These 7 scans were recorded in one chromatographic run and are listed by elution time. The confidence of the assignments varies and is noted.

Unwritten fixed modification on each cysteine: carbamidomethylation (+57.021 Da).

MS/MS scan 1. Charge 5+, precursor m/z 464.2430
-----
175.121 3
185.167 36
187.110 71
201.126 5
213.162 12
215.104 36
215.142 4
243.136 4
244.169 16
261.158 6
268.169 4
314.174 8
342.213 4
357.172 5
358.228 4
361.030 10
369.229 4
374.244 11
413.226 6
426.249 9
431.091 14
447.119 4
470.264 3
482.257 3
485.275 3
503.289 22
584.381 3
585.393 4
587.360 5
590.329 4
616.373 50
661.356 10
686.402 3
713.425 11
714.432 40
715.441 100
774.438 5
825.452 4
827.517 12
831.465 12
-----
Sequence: CEDRPVVFTHLLTADHGPPR (confidence 60%); alternatively none of these (confidence 40%)
Annotation: {"y1 +R": 175.121, "y3 +PP": 369.229, "y4 +G": 426.249, "y9 2+": 482.257}

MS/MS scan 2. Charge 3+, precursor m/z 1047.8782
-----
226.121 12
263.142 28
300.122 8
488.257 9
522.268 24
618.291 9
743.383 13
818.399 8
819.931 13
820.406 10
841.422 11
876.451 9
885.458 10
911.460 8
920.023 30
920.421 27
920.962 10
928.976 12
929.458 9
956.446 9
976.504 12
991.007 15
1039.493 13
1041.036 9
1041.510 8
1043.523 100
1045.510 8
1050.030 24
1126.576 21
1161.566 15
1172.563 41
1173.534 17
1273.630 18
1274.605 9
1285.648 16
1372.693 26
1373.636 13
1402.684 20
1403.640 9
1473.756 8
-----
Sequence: ETSIELDVHHPPTVTLSIEPQTVQEGER (confidence 90%)
Theoretical neutral mass: 3140.5626 Da
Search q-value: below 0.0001
Annotation: {"y5": 618.291, "y7 +TV": 818.399, "y9 +PQ": 1043.523, "y9 2+": 522.268, "y10 +E": 1172.563, "y11 +I": 1285.648, "y12 +S": 1372.693, "y13 2+ +L": 743.383, "y18 2+": 991.007, "b10": 1161.566, "b16 2+": 885.458, "b17 2+ +S": 928.976, "b19 2+ +IE": 1050.030, "b3-H2O": 300.122, "b15-H2O 2+": 819.931, "b16-H2O 2+": 876.451, "b18-H2O 2+": 976.504, "b19-H2O 2+": 1041.036, "int. PQ": 226.121}

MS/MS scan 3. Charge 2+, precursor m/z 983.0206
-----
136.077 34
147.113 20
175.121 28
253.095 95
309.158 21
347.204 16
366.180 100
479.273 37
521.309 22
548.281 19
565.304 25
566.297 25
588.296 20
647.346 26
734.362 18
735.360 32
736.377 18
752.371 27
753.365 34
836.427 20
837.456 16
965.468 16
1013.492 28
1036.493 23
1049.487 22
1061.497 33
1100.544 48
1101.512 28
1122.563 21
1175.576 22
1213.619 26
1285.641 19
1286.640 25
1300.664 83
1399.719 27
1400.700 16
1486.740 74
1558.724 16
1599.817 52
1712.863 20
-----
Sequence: DHLLSVSLSGYINYLDR (confidence 99%)
Theoretical neutral mass: 1964.0003 Da
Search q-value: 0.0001
Annotation: {"y1 +R": 175.121, "y8": 1013.492, "y9 +S": 1100.544, "y10 +L": 1213.619, "y11 +S": 1300.664, "y13 +SV": 1486.740, "y14 +L": 1599.817, "b2 +DH": 253.095, "b3 +L": 366.180, "b4 +L": 479.273, "b5 +S": 566.297, "b13": 1399.719, "y13-NH3 2+": 735.360, "b5-H2O": 548.281, "b6-H2O": 647.346, "immonium Y": 136.077}

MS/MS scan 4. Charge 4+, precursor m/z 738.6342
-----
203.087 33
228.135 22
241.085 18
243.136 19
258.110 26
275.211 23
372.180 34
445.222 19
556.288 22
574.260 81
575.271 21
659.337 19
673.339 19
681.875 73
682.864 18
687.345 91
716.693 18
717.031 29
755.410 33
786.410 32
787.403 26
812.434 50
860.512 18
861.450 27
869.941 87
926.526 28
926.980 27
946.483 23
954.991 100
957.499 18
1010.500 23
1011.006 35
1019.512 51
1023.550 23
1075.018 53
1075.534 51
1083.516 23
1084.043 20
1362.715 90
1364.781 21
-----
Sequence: QEGWQLAASRFQGTLYLSEVETPNAR (confidence 60%); alternatively none of these (confidence 40%)
Annotation: {"y6": 687.345, "y7 +V": 786.410, "b2 +QE": 258.110, "b19 2+": 1083.516, "b2-NH3": 241.085, "b18-NH3 2+": 1010.500, "b19-NH3 2+": 1075.018, "b18-NH3 2+ 13C": 1011.006}

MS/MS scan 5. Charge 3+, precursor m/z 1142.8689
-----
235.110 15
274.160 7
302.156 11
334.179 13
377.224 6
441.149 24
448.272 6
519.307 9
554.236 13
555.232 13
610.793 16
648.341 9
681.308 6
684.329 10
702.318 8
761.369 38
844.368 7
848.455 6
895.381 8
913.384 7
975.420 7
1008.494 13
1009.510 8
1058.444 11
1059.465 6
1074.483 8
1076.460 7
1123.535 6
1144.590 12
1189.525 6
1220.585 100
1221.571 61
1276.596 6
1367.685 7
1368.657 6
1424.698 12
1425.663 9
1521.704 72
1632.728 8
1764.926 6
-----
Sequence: AYVMESMTYLTAGMLDQPGFPDCSIEAAMVK (confidence 90%)
Theoretical neutral mass: 3425.5362 Da
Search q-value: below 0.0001
Annotation: {"y3 +MVK": 377.224, "y5 +AA": 519.307, "y6 +E": 648.341, "y8 +SI": 848.455, "y9 +C": 1008.494, "y10 +D": 1123.535, "y11 +P": 1220.585, "y11 2+": 610.793, "y12 2+ +F": 684.329, "y14 +PG": 1521.704, "y14 2+": 761.369, "b2 +AY": 235.110, "b3 +V": 334.179, "b6 +MES": 681.308, "b8 +MT": 913.384, "b9 +Y": 1076.460, "b10 +L": 1189.525, "y15-NH3": 1632.728, "b8-H2O": 895.381, "b9-H2O": 1058.444, "int. GML": 302.156}

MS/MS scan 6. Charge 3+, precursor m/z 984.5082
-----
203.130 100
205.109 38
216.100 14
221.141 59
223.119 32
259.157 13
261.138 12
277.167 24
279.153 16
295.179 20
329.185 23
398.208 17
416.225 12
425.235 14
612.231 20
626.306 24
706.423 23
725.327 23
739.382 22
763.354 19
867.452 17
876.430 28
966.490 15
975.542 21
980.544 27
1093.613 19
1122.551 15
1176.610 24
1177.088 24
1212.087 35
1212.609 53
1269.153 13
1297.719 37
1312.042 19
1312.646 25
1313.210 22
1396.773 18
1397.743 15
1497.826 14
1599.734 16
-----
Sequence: TVQSLACLEEADHTVGFILQLSNFMK (confidence 90%)
Theoretical neutral mass: 2950.4569 Da
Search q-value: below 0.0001
Annotation: {"y5": 626.306, "y6 +L": 739.382, "y7 +Q": 867.452, "y8 +L": 980.544, "y9 +I": 1093.613, "y11 +GF": 1297.719, "y12 +V": 1396.773, "y13 +T": 1497.826, "y21 2+": 1212.087, "b3 +TVQ": 329.185, "b4 +S": 416.225, "y17-H2O 2+": 966.490, "b4-H2O": 398.208}

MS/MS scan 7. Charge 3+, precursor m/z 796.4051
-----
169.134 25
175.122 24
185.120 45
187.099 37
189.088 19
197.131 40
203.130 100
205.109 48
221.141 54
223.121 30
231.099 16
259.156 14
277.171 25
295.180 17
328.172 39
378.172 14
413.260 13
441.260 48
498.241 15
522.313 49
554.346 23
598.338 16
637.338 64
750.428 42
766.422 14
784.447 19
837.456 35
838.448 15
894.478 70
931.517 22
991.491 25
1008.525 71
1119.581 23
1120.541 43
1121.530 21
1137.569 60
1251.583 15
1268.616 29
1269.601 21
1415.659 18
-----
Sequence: STPVMIITEFMENGSLDSFLR (confidence 99%)
Theoretical neutral mass: 2386.1549 Da
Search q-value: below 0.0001
Annotation: {"y1 +R": 175.122, "y4 +SFL": 522.313, "y5 +D": 637.338, "y6 +L": 750.428, "y7 +S": 837.456, "y8 +G": 894.478, "y9 +N": 1008.525, "y10 +E": 1137.569, "y11 +M": 1268.616, "y12 +F": 1415.659, "b2 +ST": 189.088, "b10": 1119.581, "y9-NH3": 991.491, "y10-NH3": 1120.541, "y11-NH3": 1251.583, "b5-H2O": 498.241, "int. PV-CO": 169.134, "int. PV": 197.131, "int. TE": 231.099, "int. PVM": 328.172, "int. TEF": 378.172, "int. PVMI": 441.260, "int. PVMII": 554.346}

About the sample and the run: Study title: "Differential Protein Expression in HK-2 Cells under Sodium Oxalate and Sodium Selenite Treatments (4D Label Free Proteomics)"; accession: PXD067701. Sample origin: Homo sapiens. Experimental condition: strain: HK-2; material: cells. The sample was digested using trypsin. The instrument was Q Exactive, and the fragmentation method was HCD.